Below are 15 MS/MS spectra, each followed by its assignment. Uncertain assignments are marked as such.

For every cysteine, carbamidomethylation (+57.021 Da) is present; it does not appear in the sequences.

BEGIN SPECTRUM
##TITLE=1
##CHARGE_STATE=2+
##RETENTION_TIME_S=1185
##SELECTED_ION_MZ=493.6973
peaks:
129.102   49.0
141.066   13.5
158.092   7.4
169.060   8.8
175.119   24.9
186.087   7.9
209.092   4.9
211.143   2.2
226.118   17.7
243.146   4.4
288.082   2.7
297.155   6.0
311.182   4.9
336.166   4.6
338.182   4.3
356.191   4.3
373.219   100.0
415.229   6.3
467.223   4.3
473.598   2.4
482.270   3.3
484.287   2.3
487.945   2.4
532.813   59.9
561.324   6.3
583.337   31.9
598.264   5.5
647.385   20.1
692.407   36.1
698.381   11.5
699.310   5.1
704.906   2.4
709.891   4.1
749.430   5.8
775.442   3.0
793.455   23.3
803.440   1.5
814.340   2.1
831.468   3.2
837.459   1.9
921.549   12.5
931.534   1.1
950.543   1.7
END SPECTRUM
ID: QEMMEYR - 75%
Measured neutral mass: 985.380 Da
Fragment assignments: 175.119 [y1], 158.092 [y1-NH3], 598.264 [y4], 338.182 [y2], 467.223 [y3]

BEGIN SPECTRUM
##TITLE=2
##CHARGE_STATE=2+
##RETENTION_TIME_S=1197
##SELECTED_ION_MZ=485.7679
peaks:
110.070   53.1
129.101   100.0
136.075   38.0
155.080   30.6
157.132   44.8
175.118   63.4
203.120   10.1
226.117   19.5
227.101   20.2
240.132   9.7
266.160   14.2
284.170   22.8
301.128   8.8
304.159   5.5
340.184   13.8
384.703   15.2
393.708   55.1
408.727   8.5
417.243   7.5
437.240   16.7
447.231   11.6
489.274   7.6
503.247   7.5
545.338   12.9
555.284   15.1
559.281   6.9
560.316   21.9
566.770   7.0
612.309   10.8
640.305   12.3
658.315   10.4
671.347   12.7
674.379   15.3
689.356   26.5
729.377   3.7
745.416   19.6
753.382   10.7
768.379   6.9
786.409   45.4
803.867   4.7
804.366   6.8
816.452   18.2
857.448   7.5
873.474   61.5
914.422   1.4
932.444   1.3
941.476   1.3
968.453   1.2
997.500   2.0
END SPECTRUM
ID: IAPELYHK - 98%
Mods: none
Elemental formula: C46H71N11O12
Error: -7.3 ppm
Bond coverage: 6 of 7
Measured neutral mass: 969.521 Da
Fragment assignments: 129.101 [y1-H2O], 393.708 [y6++], 110.070 [imm. H], 786.409 [y6], 157.132 [a2], 136.075 [imm. Y], 689.356 [y5], 284.170 [y2], 560.316 [y4], 384.703 [y6-H2O++], 266.160 [y2-H2O], 340.184 [internal PEL], 671.347 [y5-H2O], 640.305 [internal PELYH], 447.231 [y3], 503.247 [internal PELY], 857.448 [y7]

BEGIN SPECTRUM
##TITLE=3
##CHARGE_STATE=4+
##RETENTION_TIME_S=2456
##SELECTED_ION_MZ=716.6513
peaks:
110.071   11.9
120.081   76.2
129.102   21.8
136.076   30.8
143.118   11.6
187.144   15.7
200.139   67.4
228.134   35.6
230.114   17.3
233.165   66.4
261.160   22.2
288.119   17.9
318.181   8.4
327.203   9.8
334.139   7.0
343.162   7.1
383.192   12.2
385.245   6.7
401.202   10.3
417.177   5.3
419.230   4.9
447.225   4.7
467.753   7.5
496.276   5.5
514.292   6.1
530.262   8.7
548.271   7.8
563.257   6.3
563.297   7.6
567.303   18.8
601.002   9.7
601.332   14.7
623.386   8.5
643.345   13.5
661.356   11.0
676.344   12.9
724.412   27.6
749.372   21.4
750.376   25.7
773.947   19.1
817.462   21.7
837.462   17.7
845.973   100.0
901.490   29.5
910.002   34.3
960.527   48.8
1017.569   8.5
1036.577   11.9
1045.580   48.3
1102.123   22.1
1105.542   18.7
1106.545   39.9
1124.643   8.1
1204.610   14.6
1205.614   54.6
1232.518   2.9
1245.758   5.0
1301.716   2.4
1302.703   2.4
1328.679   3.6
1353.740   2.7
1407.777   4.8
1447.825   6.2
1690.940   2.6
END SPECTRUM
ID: LFGETILGLTQGSVSDLLARPKPWHK - 99%
Mods: none
Elemental formula: C132H211N35O36
Error: +0.2 ppm
Bond coverage: 14 of 25
Measured neutral mass: 2862.576 Da
Fragment assignments: 845.973 [y15++], 120.081 [imm. F], 233.165 [a2], 960.527 [y17++], 910.002 [y16++], 901.490 [y16-NH3++], 724.412 [y12++], 261.160 [b2], 1102.123 [y20++], 129.102 [y1-H2O], 817.462 [y14++], 773.947 [y13++], 567.303 [y4], 288.119 [internal GET], 837.462 [y15-NH3++], 230.114 [internal TQ], 643.345 [b6-H2O], 1036.577 [b20++], 110.071 [imm. H], 661.356 [b6], 401.202 [internal GETI], 530.262 [b5-H2O], 623.386 [y10++], 318.181 [b3], 548.271 [b5], 334.139 [internal FGE], 385.245 [internal TILG], 1447.825 [y12], 1245.758 [y10], 419.230 [a4], 447.225 [b4], 1690.940 [y15]

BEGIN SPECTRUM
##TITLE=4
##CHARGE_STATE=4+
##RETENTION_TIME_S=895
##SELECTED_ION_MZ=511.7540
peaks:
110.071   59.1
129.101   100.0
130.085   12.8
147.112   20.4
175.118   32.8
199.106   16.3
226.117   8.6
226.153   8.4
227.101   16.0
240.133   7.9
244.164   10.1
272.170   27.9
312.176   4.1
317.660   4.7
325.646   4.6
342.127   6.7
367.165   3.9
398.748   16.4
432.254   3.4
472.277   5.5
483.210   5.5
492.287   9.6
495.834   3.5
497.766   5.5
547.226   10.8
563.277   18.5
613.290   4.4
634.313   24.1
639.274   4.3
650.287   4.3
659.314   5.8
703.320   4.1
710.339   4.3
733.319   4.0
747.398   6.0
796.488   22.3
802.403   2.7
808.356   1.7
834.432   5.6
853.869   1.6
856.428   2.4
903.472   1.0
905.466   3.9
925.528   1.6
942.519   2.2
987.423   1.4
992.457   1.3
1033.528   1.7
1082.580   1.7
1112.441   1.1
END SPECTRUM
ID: QSKDHAATTAGAASLAGGHHR - 90%
Mods: none
Elemental formula: C83H134N32O29
Error: -6.1 ppm
Bond coverage: 8 of 20
Measured neutral mass: 2042.987 Da
Fragment assignments: 110.071 [imm. H], 175.118 [y1], 634.313 [y6], 563.277 [y5], 747.398 [y7], 834.432 [y8], 317.660 [y6++], 325.646 [b6-NH3++], 650.287 [b6-NH3], 312.176 [y2], 905.466 [y9], 1033.528 [y11]

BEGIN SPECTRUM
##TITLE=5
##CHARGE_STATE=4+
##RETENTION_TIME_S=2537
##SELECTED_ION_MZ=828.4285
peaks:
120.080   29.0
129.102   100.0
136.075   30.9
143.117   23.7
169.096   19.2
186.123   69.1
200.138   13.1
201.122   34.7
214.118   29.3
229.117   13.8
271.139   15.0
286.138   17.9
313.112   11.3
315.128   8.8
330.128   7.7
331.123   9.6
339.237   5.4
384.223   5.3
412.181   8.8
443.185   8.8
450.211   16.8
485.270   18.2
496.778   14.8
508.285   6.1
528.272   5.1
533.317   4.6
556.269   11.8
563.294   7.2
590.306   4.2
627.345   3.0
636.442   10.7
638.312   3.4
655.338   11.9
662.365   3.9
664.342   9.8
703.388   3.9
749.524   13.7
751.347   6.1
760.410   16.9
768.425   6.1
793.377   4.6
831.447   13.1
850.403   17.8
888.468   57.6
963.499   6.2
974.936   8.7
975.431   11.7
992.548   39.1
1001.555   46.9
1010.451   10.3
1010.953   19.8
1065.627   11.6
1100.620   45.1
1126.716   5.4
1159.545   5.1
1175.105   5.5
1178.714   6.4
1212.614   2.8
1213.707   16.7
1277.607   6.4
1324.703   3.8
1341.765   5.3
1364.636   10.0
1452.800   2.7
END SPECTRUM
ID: DNTVPLKLIALLANGEFHSGEQLGETLGMSR - 99%
Mods: none
Elemental formula: C144H236N40O47S
Error: -5.4 ppm
Bond coverage: 15 of 30
Measured neutral mass: 3309.685 Da
Fragment assignments: 120.080 [imm. F], 1010.953 [y19++ isotope], 850.403 [y8], 450.211 [y4], 975.431 [y18++ isotope], 1065.627 [b10], 313.112 [b3-H2O], 1010.451 [y19++], 1364.636 [y13], 664.342 [y6], 331.123 [b3], 412.181 [b4-H2O], 974.936 [y18++], 563.294 [y5], 1178.714 [b11], 1277.607 [y12], 963.499 [y9], 751.347 [y14++], 768.425 [b7], 533.317 [b10++], 793.377 [y7]

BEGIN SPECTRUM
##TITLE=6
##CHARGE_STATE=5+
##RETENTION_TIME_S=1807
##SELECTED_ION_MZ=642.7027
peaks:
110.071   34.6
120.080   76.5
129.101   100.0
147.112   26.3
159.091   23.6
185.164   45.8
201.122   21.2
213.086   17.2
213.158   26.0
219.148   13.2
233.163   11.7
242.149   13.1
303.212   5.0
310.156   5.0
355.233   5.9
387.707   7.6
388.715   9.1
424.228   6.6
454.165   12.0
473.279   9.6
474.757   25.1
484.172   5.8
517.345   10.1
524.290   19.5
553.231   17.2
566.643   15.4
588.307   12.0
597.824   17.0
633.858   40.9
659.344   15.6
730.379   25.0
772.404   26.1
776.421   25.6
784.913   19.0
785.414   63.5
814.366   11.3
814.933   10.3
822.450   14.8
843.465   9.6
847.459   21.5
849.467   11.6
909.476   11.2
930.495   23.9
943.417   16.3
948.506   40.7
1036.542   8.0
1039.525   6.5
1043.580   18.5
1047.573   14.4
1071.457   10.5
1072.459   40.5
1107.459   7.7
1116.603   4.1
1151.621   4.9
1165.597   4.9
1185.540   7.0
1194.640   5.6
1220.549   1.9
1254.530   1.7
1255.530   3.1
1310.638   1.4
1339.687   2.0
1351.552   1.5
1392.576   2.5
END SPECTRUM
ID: GHGDSVDQLCWHPSNPDLFVTASGDKTIR - 90%
Mods: only the fixed ones
Elemental formula: C138H209N41O46S
Error: -7.0 ppm
Bond coverage: 9 of 28
Measured neutral mass: 3208.477 Da
Fragment assignments: 120.080 [imm. F], 948.506 [y9], 110.071 [imm. H], 776.421 [y7], 474.757 [y9++], 930.495 [y9-H2O], 159.091 [imm. W], 847.459 [y8], 524.290 [y10++], 553.231 [b6], 597.824 [y11++], 1047.573 [y10], 454.165 [b5], 909.476 [y17++], 517.345 [y4], 388.715 [y7++], 424.228 [y8++], 484.172 [internal CWH], 1194.640 [y11], 1392.576 [b12]

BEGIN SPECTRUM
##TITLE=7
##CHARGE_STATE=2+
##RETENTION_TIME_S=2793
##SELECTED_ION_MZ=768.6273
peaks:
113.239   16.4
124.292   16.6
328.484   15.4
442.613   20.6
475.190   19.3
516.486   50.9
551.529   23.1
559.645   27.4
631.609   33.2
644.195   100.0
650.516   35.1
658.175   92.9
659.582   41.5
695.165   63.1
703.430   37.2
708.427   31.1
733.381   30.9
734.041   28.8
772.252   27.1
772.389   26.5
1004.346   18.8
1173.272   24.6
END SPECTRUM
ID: no reliable match
Measured neutral mass: 1535.240 Da

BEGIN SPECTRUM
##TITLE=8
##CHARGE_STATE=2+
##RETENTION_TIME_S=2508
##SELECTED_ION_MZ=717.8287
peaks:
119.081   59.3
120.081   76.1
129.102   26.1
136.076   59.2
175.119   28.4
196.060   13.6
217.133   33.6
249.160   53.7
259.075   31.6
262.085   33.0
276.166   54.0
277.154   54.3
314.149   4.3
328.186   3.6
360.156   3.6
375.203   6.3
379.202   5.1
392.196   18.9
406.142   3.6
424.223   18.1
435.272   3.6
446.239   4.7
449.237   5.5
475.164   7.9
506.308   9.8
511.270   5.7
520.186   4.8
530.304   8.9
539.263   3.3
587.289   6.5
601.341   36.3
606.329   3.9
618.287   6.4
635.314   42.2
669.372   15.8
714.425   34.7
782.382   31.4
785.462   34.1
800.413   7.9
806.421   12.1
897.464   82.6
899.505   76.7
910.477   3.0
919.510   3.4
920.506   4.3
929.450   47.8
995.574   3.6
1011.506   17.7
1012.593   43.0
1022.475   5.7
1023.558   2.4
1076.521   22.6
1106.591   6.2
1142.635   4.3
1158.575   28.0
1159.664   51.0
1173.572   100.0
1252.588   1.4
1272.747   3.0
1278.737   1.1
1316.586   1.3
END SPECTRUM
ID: TCPFFFPFDTR - 98%
Mods: only the fixed ones
Elemental formula: C69H91N15O17S
Error: -0.7 ppm
Bond coverage: 7 of 10
Measured neutral mass: 1433.643 Da
Fragment assignments: 1173.572 [y9], 120.081 [imm. F], 276.166 [y2], 929.450 [y7], 635.314 [y5], 262.085 [b2], 782.382 [y6], 175.119 [y1], 1076.521 [y8], 392.196 [internal PFF], 587.289 [y9++], 618.287 [y5-NH3], 360.156 [internal PFD], 539.263 [internal PFFF], 1316.586 [y10-NH3]

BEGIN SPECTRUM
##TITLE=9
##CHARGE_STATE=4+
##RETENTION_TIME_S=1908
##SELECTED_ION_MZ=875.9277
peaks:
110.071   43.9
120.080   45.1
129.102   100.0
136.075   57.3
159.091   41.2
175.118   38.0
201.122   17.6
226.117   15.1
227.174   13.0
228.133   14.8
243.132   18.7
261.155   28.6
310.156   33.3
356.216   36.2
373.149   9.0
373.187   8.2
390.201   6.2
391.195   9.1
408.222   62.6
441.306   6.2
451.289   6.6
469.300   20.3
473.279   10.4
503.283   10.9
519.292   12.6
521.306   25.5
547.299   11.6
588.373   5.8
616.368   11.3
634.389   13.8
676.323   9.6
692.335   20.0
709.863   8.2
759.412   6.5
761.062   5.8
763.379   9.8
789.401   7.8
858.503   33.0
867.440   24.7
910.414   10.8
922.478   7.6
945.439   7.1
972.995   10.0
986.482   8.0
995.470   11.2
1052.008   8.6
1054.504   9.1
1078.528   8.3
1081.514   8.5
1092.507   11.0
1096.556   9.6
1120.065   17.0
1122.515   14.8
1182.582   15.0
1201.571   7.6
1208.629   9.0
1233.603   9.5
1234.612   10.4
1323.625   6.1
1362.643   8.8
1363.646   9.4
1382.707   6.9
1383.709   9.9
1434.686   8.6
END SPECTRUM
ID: no peptide assigned
Measured neutral mass: 3499.682 Da

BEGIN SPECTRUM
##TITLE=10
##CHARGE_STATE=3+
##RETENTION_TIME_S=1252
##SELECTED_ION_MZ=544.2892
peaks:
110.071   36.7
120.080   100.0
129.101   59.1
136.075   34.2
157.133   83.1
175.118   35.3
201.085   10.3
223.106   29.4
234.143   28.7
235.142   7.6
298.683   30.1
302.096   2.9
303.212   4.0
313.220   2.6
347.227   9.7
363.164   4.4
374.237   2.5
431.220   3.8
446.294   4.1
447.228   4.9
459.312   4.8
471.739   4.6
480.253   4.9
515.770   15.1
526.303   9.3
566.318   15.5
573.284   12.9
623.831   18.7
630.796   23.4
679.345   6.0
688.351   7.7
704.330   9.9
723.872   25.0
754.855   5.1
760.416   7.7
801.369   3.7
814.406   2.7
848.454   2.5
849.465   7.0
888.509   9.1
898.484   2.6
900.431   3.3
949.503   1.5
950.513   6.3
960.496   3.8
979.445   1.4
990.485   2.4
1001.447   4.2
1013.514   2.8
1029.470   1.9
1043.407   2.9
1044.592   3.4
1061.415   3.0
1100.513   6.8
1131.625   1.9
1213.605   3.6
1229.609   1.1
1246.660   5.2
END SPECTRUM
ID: AALEKKEEELVSER - 40%
Measured neutral mass: 1629.846 Da
Fragment assignments: 175.118 [y1], 623.831 [y10++], 688.351 [y11++], 679.345 [y11-H2O++], 1246.660 [y10], 431.220 [y7++], 990.485 [y8]

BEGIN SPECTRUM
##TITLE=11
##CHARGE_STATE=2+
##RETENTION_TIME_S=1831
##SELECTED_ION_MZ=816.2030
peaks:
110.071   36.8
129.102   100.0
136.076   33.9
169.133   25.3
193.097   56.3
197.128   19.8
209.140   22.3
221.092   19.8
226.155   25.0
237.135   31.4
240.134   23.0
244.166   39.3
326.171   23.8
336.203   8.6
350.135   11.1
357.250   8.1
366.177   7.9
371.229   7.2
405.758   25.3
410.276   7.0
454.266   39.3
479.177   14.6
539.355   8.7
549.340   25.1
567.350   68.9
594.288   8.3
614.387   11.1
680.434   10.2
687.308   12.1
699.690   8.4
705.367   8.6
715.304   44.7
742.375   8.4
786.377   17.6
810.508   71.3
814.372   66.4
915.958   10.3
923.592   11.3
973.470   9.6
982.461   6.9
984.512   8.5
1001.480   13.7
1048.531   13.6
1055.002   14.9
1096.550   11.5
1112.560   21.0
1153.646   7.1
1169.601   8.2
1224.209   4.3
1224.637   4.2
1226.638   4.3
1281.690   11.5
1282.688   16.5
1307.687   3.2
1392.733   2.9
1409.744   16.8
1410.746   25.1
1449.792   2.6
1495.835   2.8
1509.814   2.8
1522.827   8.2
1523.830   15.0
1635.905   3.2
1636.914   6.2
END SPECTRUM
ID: no reliable match
Measured neutral mass: 1630.391 Da

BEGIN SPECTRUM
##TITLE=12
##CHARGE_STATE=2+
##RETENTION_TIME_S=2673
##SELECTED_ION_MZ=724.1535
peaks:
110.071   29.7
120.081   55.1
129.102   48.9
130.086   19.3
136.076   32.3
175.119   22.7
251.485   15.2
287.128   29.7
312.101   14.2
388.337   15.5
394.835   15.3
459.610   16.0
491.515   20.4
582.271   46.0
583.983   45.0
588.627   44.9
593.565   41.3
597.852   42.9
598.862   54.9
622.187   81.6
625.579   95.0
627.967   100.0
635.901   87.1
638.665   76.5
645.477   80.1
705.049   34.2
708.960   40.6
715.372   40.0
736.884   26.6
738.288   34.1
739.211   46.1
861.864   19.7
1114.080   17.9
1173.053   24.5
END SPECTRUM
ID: not identified
Measured neutral mass: 1446.292 Da

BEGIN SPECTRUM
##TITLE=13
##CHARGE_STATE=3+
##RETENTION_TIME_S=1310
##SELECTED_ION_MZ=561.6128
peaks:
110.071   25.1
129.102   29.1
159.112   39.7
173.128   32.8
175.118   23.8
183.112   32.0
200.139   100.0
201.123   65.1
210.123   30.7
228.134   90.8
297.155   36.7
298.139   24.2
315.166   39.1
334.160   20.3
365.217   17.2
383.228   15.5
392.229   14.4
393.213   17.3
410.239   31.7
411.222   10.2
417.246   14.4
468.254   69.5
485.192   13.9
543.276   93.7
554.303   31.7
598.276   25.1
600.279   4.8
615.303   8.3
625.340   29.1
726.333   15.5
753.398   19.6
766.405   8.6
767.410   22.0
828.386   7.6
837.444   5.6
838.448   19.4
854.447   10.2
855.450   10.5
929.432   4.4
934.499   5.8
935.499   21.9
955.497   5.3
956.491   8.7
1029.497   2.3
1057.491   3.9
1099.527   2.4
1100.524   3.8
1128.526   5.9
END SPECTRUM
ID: no reliable match
Measured neutral mass: 1681.817 Da

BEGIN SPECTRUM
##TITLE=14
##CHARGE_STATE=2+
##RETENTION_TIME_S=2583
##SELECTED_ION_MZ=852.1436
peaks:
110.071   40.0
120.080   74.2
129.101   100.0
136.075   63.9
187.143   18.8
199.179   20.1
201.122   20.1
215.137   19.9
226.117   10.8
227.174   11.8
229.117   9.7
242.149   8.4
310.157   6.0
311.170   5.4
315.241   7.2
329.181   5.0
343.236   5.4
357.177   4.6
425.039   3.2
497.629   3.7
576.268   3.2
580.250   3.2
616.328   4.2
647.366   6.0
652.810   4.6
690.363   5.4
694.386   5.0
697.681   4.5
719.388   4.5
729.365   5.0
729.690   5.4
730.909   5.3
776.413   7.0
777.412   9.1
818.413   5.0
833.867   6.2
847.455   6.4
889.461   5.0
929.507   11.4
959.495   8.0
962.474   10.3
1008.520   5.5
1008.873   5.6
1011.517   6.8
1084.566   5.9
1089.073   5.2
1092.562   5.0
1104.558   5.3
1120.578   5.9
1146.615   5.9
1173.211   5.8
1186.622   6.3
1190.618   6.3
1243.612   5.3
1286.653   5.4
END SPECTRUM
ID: no reliable match
Measured neutral mass: 1702.273 Da

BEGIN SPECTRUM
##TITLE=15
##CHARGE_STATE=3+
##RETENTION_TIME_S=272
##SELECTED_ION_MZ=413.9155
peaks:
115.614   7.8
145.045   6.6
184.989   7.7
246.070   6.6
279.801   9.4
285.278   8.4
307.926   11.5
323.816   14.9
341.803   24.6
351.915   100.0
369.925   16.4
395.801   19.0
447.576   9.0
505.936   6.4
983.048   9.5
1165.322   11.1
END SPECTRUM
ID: unassigned
Measured neutral mass: 1238.725 Da

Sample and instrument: Taxonomy: Homo sapiens. Digestion was done with trypsin. The fragmentation method was HCD.